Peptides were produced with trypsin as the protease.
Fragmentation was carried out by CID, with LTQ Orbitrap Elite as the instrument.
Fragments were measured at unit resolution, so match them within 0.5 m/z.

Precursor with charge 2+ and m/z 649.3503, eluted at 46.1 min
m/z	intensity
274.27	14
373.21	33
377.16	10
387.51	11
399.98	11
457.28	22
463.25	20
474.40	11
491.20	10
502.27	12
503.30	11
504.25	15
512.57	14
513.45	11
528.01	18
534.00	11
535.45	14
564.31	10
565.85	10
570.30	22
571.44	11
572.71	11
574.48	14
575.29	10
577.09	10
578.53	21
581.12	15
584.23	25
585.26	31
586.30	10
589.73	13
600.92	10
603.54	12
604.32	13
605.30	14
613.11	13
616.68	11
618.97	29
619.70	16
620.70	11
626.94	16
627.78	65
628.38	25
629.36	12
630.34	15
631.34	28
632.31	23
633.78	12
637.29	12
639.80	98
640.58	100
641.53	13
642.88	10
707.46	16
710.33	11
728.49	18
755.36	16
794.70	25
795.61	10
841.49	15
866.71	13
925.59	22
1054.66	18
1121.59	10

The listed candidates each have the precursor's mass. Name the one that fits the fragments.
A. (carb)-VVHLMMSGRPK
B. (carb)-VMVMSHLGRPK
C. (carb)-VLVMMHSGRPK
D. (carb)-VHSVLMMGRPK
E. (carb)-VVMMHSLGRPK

B = (carb)-VMVMSHLGRPK.

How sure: 90%
What each peak is:
| m/z | ion |
|---|---|
| 274.27 | b2 |
| 373.21 | b3 |
| 457.28 | y4 |
| 504.25 | b4 |
| 570.30 | y5 |
| 571.44 | y5 isotope |
| 578.53 | y10^2 |
| 640.58 | prec-18^2 |
| 707.46 | y6 |
| 710.33 | b6-18 |
| 728.49 | b6 |
| 794.70 | y7 |
| 795.61 | y7 isotope |
| 841.49 | b7 |
| 925.59 | y8 |
| 1054.66 | b9 |